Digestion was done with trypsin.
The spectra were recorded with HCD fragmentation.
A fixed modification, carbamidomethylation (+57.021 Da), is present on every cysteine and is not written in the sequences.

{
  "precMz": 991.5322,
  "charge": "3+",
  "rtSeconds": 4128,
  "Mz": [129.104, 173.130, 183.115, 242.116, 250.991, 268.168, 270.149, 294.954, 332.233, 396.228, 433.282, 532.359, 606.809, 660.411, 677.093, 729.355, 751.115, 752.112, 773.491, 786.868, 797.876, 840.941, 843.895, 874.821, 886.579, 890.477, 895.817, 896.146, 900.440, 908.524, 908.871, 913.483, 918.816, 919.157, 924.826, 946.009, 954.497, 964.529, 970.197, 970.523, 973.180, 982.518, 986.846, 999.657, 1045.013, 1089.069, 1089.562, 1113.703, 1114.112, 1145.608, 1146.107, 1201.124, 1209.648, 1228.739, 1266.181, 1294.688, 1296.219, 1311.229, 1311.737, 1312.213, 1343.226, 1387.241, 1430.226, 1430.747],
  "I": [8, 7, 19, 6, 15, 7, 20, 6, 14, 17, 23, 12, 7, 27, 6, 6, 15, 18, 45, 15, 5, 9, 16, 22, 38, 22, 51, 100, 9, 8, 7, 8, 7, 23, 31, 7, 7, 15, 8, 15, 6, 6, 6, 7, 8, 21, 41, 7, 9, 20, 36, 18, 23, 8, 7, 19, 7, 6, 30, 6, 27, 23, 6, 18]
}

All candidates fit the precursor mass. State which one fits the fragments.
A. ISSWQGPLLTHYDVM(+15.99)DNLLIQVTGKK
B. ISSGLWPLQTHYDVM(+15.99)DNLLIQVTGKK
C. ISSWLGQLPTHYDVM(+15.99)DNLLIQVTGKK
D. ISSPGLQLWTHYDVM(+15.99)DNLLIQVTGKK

D (ISSPGLQLWTHYDVM(+15.99)DNLLIQVTGKK). Totals of matched b and y ions: 11 for A, 11 for B, 11 for C and 15 for D.

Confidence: 99%
Explained peaks: 129.104 (y1-H2O); 173.130 (a2); 183.115 (b2-H2O); 242.116 (SPG internal); 268.168 (PGL internal); 270.149 (b3-H2O); 332.233 (y3); 396.228 (PGLQ internal); 433.282 (y4); 532.359 (y5); 660.411 (y6); 773.491 (y7); 886.579 (y8); 895.817 (y23 3+); 896.146 (y23 3+ 13C); 924.826 (y24 3+); 964.529 (b9-H2O); 970.197 (prec-CH4SO 3+); 999.657 (y9); 1089.069 (y18 2+); 1089.562 (y18 2+ 13C); 1113.703 (y10); 1145.608 (y19 2+); 1146.107 (y19 2+ 13C); 1201.124 (y20-NH3 2+); 1209.648 (y20 2+); 1228.739 (y11); 1266.181 (y21 2+); 1294.688 (y22 2+); 1343.226 (y23 2+); 1430.226 (y25 2+)